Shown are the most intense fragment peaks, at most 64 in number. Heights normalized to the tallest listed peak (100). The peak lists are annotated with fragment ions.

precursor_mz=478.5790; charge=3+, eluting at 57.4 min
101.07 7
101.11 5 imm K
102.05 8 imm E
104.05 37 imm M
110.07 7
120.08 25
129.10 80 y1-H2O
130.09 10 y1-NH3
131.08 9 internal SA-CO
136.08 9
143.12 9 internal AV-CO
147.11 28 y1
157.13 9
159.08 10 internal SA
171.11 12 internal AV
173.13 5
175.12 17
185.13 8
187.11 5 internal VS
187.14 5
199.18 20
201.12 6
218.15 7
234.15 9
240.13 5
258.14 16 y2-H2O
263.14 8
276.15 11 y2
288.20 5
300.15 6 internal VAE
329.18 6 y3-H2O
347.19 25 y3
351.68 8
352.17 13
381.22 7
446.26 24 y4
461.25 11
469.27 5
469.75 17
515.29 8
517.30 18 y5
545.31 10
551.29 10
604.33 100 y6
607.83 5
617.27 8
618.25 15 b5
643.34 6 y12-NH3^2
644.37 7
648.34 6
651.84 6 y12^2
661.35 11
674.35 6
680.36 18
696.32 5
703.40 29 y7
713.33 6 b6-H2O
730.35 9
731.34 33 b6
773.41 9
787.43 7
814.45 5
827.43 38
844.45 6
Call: MN[Deamidated]KNELVSAVAEK
Certainty: 55%
Other possibilities: MNKN[Deamidated]ELVSAVAEK - 40%

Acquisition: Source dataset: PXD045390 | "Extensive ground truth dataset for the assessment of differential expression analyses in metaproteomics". Digestion protease: trypsin. Fragmentation was carried out by HCD, with Orbitrap Exploris 480 as the instrument.